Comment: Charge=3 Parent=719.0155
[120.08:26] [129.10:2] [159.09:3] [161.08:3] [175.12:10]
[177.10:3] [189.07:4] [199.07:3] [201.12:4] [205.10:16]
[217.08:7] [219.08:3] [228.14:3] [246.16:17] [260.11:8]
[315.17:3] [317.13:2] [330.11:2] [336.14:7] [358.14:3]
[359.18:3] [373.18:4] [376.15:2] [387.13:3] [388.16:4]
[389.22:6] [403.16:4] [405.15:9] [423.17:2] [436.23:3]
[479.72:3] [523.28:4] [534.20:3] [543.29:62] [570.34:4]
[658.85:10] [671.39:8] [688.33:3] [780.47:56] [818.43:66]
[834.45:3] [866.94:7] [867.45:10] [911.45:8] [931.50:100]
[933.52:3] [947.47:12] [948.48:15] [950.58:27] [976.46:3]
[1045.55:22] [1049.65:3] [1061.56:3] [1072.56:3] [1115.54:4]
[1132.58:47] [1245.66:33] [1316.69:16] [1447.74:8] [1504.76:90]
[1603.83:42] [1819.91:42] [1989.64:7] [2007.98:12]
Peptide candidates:
1. FGMSEVGMALSNPYKPAEAR - 99%
Modifications: none
Monoisotopic mass: 2154.0238 Da
Matched intensity: 70%
Backbone bonds with an ion: 17 of 19
Source protein: Acyl-CoA synthetase family member 3, mitochondrial (LOC113494291, A0A7E5VJJ2)
Species: Trichoplusia ni
Measured neutral mass: 2154.025 Da
Explained peaks:
- 175.12: y1
- 246.16: y2
- 543.29: y5
- 671.39: y6
- 834.45: y7
- 931.50: y8
- 1045.55: y9
- 523.28: y9^2
- 1132.58: y10
- 1245.66: y11
- 1316.69: y12
- 658.85: y12^2
- 1447.74: y13
- 1504.76: y14
- 1603.83: y15
- 866.94: y16^2
- 1819.91: y17
- 2007.98: y19
- 205.10: b2
- 336.14: b3
- 423.17: b4
- 1115.54: y10-NH3
- 405.15: b4-H2O
- 534.20: b5-H2O
- 177.10: a2
- 161.08: internal GM-CO
- 189.07: internal GM
- 199.07: internal SE-H2O
- 201.12: internal LS
- 217.08: internal SE
- 219.08: internal MS
- 260.11: internal GMA
- 359.18: internal VGMA
- 120.08: imm. F

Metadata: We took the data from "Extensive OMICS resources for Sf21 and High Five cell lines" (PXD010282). The study's record names Spodoptera frugiperda and Trichoplusia ni. Digestion enzyme: trypsin. The peak lists were processed by MaxQuant, which moves fragments of known charge to their 1+ m/z.